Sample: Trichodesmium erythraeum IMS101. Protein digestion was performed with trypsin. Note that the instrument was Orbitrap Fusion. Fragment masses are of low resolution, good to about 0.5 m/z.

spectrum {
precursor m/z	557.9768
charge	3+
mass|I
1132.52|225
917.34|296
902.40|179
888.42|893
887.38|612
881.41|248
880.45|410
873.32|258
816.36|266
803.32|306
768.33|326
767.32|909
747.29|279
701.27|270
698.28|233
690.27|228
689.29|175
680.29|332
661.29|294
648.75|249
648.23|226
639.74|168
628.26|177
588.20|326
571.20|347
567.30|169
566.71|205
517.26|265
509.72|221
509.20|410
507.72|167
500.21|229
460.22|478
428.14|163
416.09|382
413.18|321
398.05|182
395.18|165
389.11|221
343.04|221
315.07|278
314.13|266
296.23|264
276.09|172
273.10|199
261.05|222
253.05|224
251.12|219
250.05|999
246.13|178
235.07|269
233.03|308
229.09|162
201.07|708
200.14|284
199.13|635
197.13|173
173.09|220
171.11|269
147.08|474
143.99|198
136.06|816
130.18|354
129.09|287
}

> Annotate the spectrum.
y1 +K = 147.08, y2 +E = 276.09, y3 +I = 389.11, y4 +A = 460.22, y5 +Q = 588.20, y6 +I = 701.27, y7 +D = 816.36, y8 +G = 873.32, y13(2+) = 680.29, b2 +VT = 201.07, b3 +I = 314.13, b4 +V = 413.18, b7 +VAD = 698.28, y1-H2O = 129.09, b3-H2O = 296.23, b4-H2O = 395.18, a2 = 173.09

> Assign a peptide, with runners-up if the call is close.
1. VTIVVADTGDIQAIEK | 99%